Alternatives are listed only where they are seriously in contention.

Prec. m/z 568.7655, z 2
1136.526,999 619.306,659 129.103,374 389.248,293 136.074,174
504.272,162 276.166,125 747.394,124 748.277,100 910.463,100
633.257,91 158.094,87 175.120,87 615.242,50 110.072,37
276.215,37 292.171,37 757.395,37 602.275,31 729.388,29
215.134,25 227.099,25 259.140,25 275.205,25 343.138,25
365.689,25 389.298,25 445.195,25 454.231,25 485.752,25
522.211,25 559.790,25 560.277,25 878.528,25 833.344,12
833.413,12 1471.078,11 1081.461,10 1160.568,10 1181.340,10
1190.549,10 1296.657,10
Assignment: [-17.0265]-QDYKDDITR [99%]
Modifications: cyclisation to pyroglutamate on the N-terminus
Elemental formula: C48H73N13O19
Mass error: +1.7 ppm
Observed mass: 1135.516 Da
Peak identities: Imm-Y (136.074) | y1-NH3 (158.094) | y1 (175.120) | y2-NH3 (259.140) | y2 (276.166) | y6-NH3(2+) (365.689) | y3 (389.248) | int DDIT (445.195) | y4 (504.272) | y5-NH3 (602.275) | b5-H2O (615.242) | y5 (619.306) | b5 (633.257) | y6-H2O (729.388) | y6 (747.394) | b6 (748.277) | y7 (910.463) | prec (1136.526)

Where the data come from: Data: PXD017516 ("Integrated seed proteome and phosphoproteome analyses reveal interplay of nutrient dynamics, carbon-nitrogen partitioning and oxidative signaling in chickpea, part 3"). Biological source: Cicer arietinum. For digestion, trypsin was used. Spectra were acquired on TripleTOF 6600.